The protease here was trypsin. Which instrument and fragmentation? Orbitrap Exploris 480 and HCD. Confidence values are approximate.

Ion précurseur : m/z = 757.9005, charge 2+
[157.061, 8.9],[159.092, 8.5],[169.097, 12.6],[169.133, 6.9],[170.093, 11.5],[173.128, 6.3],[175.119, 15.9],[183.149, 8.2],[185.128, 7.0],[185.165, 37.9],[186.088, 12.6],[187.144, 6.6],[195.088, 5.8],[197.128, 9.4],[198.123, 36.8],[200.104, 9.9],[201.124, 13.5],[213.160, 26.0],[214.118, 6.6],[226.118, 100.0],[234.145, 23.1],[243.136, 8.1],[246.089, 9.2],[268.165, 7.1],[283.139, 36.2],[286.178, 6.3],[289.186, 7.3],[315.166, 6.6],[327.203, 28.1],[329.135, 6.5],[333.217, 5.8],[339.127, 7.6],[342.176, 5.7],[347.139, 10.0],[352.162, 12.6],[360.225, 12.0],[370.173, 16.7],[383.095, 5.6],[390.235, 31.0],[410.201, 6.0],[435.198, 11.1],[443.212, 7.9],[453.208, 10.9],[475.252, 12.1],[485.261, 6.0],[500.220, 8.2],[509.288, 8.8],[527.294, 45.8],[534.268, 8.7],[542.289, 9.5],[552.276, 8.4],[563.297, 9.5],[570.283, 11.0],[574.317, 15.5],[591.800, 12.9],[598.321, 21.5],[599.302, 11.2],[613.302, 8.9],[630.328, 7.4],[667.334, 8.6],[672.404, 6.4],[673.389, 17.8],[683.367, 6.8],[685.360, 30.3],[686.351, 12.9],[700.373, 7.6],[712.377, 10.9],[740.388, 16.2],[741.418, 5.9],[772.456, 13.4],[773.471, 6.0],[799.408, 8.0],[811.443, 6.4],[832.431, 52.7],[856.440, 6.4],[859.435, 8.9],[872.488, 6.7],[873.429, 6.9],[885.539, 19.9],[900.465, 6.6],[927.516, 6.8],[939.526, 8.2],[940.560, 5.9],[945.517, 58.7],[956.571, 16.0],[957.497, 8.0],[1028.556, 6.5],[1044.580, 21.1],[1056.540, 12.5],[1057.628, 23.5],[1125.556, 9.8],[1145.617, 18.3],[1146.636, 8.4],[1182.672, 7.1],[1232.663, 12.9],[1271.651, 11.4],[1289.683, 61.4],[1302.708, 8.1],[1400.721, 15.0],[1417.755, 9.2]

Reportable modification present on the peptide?
No, there is none to report.

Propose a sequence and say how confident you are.
PQGSTVIFSAHGVSK 99%

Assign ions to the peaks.
| m/z | ion |
|---|---|
| 226.118 | b_2 |
| 1289.683 | y_13 |
| 945.517 | y_9 |
| 832.431 | y_8 |
| 527.294 | y_5 |
| 185.165 | internal VI-CO |
| 198.123 | a_2 |
| 283.139 | b_3 |
| 390.235 | y_4 |
| 685.360 | y_7 |
| 213.160 | internal VI |
| 234.145 | y_2 |
| 598.321 | y_6 |
| 1044.580 | y_10 |
| 1145.617 | y_11 |
| 370.173 | b_4 |
| 1400.721 | y_14-NH3 |
| 201.124 | internal TV |
| 1232.663 | y_12 |
| 591.800 | b_12^2 |
| 186.088 | internal QG |
| 352.162 | b_4-H2O |
| 360.225 | internal VIF |
| 1271.651 | y_13-H2O |
| 570.283 | b_6 |
| 453.208 | b_5-H2O |
| 1125.556 | b_11 |
| 563.297 | b_11^2 |
| 1417.755 | y_14 |
| 509.288 | y_5-H2O |
| 552.276 | b_6-H2O |
| 700.373 | y_14-H2O^2 |
| 683.367 | b_7 |
| 927.516 | y_9-H2O |
| 173.128 | internal TV-CO |
| 195.088 | internal HG |
| 333.217 | y_3 |
| 342.176 | a_4 |

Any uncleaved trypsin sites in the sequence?
There are none.

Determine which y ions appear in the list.
y2, y3, y4, y5, y6, y7, y8, y9, y10, y11, y12, y13 and y14.